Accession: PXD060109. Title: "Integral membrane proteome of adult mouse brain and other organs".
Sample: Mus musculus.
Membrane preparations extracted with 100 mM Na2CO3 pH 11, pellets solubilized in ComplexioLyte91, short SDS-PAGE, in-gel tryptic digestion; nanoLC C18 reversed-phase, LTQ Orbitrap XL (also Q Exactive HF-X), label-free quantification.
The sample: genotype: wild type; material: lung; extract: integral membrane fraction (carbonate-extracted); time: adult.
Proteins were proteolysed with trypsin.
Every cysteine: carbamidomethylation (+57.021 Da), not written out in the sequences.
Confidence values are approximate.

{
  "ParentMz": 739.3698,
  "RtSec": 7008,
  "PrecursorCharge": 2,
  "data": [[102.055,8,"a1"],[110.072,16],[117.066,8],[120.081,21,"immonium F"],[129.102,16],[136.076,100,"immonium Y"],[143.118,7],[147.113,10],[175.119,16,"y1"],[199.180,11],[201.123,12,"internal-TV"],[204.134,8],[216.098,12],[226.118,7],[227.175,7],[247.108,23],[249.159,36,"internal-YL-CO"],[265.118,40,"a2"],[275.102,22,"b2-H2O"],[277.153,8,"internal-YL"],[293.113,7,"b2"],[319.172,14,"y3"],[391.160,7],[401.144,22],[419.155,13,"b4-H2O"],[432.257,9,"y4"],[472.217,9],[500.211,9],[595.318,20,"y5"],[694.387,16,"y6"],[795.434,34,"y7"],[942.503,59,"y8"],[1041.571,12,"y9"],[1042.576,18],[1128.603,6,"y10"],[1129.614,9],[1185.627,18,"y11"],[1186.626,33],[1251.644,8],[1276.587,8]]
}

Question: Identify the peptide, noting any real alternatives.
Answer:
  EYGSVFTVYLGSR (confidence 99%)

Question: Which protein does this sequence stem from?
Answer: Cytochrome P450 2F2 (Cyp2f2, P33267), residues 61 to 73.

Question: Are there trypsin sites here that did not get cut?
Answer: No missed cleavages.

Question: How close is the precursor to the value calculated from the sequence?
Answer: Error in ppm: +0.1 (calculated m/z 739.3697).

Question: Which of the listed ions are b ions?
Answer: b2.